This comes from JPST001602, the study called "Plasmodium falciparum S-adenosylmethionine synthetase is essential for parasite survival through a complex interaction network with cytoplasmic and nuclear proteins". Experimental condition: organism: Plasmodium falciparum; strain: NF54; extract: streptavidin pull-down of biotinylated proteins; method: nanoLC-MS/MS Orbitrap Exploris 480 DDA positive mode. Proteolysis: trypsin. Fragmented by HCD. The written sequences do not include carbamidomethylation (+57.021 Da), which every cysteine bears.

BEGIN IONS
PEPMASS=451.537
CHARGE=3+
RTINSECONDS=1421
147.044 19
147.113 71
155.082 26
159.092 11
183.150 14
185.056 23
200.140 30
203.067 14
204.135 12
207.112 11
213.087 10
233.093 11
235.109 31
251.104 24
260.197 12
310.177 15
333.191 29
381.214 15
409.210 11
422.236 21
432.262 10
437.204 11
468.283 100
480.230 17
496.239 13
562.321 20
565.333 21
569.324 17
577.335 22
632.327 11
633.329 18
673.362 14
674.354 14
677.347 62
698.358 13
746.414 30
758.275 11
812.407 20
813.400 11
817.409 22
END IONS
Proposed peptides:
1. YDDFNEHVWK	very high
Molecular formula: C63H81N15O19
Calculated monoisotopic mass: 1351.5833 Da
Explained intensity: 23%
Matched peaks:
147.113 y1
159.092 immonium W
251.104 a2
333.191 y2
432.262 y3
569.324 y4
698.358 y5
812.407 y6